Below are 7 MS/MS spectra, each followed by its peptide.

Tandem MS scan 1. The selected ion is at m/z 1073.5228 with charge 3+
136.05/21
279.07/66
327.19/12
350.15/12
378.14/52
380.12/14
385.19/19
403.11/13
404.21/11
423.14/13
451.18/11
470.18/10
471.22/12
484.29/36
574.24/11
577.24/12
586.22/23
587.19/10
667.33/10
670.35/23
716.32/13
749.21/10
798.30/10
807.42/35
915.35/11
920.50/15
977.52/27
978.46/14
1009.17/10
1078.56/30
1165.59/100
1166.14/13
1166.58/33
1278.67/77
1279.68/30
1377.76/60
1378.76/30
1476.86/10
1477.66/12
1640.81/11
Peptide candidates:
1) YDVITDGETYSGYDYVVISTGLHGEPVIR (90%)
Mods: none; From protein: 4-hydroxybenzoate brominase (decarboxylating) (Tery_3826, Q10Y04); Residues: 114-142
Assigned peaks:
1165.59,y11+
1278.67,y12+
279.07,b2+
1377.76,y13+
378.14,b3+
484.29,y4+
807.42,y7+
1279.68,y12+ 13C
1378.76,y13+ 13C
1078.56,y10+
977.52,y9+
670.35,y6+
136.05,imm(Y)
920.50,y8+
978.46,y9+ 13C
350.15,a3+
574.24,b5-H2O+
1476.86,y14+

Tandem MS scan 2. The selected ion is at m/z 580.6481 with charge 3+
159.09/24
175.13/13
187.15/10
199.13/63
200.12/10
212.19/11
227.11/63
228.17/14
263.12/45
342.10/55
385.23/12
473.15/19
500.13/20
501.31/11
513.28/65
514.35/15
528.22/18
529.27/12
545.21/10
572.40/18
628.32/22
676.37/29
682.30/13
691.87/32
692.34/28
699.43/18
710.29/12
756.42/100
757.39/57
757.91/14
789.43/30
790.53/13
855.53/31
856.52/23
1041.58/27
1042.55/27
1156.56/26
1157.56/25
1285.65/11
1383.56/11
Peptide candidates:
1) ILMPEDWVGWPLRK (99%)
Mods: none; From protein: NAD(P)H-quinone oxidoreductase subunit J (ndhJ, Q10YT5); Residues: 140-153
Assigned peaks:
756.42,y6+
513.28,y4+
227.11,b2+
199.13,a2+
691.87,y11++
855.53,y7+
1041.58,y8+ or b9+
1156.56,y9+
159.09,imm(W)
699.43,y5+
514.35,y4+ 13C
682.30,y5-NH3+ or b6-NH3+
710.29,b12-H2O++
1285.65,y10+

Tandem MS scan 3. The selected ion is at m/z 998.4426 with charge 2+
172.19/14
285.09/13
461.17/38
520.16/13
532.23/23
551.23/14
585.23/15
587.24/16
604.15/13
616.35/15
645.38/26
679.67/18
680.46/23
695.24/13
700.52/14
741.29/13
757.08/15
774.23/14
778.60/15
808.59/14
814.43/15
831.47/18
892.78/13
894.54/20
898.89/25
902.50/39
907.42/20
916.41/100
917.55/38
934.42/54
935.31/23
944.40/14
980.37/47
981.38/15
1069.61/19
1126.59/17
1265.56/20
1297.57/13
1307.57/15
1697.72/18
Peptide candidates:
1) NGIEETGSFGDDEIAGQEK (90%)
Mods: none; From protein: Na-Ca exchanger/integrin-beta4 (Tery_4754, Q10VL5); Residues: 2280-2298
Assigned peaks:
461.17,y4+
645.38,y6+
532.23,y5+
907.42,a9+
616.35,a6+
774.23,y7+
172.19,b2+
285.09,b3+

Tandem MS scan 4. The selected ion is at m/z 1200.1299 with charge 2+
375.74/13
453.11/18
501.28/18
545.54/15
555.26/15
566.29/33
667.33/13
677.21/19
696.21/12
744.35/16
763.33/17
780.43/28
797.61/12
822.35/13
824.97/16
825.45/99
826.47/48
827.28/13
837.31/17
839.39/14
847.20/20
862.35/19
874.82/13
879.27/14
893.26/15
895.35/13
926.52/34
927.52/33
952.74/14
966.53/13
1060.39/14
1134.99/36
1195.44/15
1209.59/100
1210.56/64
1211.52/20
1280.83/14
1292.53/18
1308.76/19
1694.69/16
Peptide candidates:
1) LASYGC(cam)QVIVVPADTPPEEILK (90%)
Mods: carbamidomethylation on C6; From protein: Carbamoyl phosphate synthase small chain (carA, Q112P0); Residues: 211-232
Assigned peaks:
1209.59,y11+
825.45,y7+
1210.56,y11+ 13C
826.47,y7+ 13C
926.52,y8+
780.43,b7+
862.35,b8-NH3+
1308.76,y12+
763.33,b7-NH3+
879.27,b8+
874.82,y16++

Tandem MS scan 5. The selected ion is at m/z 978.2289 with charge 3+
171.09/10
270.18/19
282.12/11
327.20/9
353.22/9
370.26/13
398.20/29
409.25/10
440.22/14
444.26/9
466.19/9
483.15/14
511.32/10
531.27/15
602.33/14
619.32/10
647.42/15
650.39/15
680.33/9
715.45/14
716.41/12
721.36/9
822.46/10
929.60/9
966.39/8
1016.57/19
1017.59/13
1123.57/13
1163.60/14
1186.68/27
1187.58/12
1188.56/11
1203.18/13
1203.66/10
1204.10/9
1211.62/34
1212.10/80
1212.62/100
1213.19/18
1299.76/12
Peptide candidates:
1) GIVIGAPPSTGPIATTAEIGISTILAAANKK (90%)
Mods: none; From protein: Flavin reductase-like, FMN-binding (Tery_0302, Q119P3); Residues: 316-346
Assigned peaks:
1212.10,y25++
1186.68,y12+
270.18,b3+
1016.57,y10+
531.27,y5+
650.39,y13++
1163.60,y24++
715.45,y7+
602.33,y6+
440.22,b5+
1017.59,y10+ 13C
1203.18,y25-NH3++ or y25-H2O++
1187.58,y12+ 13C
1299.76,y13+
511.32,b6+
1203.66,a14+
171.09,b2+
929.60,y9+
353.22,b8++

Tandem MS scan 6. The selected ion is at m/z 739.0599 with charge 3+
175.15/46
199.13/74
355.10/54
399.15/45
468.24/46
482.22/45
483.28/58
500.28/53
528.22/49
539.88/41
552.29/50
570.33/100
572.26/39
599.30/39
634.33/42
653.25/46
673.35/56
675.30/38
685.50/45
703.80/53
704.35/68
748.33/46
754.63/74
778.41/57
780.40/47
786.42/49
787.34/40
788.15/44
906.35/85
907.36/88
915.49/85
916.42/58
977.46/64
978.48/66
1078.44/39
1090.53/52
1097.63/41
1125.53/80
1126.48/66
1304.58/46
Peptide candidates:
1) RVNISPLGC(cam)GALAGTTFPIDR (99%)
Mods: carbamidomethylation on C9; From protein: Argininosuccinate lyase (argH, Q118A3); Residues: 192-212
Assigned peaks:
570.33,b5+
907.36,b18++
906.35,y8+
1125.53,b11+
1126.48,b11+ 13C
977.46,y9+
483.28,b4+
500.28,y4+
1090.53,y10+
552.29,b5-H2O+
528.22,b10++
780.40,b7+
175.15,y1+
748.33,y6+

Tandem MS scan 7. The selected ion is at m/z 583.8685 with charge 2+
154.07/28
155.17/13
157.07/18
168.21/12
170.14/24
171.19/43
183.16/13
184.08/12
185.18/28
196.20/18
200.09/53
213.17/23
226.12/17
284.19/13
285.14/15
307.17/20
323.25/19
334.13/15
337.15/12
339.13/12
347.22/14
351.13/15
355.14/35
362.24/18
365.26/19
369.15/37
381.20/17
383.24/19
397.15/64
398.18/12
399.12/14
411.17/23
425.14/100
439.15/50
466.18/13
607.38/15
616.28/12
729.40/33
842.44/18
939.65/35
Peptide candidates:
1) NLPILGLLWK (90%)
Mods: none; From protein: Transglutaminase-like (Tery_0156, Q11A24); Residues: 12-21
Assigned peaks:
200.09,a2+
939.65,y8+
729.40,y6+
307.17,b3-H2O+
365.26,y6++
842.44,y7+
616.28,y5+

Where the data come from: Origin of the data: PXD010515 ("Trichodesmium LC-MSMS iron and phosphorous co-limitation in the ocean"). Sample from Trichodesmium erythraeum IMS101. Recorded for this sample: strain: IMS101. Proteolytic enzyme: trypsin. Instrument = Orbitrap Fusion. The fragment scans are low resolution (about ±0.5 m/z).